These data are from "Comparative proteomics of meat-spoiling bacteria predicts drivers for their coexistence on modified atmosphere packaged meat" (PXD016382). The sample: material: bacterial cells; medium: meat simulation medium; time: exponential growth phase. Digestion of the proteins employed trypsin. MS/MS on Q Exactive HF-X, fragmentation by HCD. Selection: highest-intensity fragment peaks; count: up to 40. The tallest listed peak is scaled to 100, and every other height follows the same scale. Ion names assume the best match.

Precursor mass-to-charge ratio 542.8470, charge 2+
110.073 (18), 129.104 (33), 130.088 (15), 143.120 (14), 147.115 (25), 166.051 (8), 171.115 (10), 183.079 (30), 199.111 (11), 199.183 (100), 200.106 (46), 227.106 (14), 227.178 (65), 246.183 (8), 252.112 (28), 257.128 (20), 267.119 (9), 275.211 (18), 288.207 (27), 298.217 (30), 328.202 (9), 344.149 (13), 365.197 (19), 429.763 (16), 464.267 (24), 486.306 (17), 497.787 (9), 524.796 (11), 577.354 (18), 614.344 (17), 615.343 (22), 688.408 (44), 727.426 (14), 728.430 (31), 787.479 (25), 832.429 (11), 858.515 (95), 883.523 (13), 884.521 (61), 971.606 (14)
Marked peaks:
147.115  y1 +K
275.211  y2 +K
688.408  y6
787.479  y7 +V
858.515  y8 +A
429.763  y8^2
971.606  y9 +L
486.306  y9^2
227.178  b2 +IL
298.217  b3 +A
129.104  y1-18
130.088  y1-17
199.183  a2
143.120  int. AV-28
171.115  int. AV
Likeliest peptide: ILAVGQLDKK, probability 99%
Elemental formula: C49H89N13O14 | Calculated monoisotopic mass: 1083.6652 Da | Intensity explained: 51% | Protein match: Large ribosomal subunit protein uL15 (rplO, A0AB35G061) | Species: Leuconostoc gelidum | Measured neutral mass: 1083.679 Da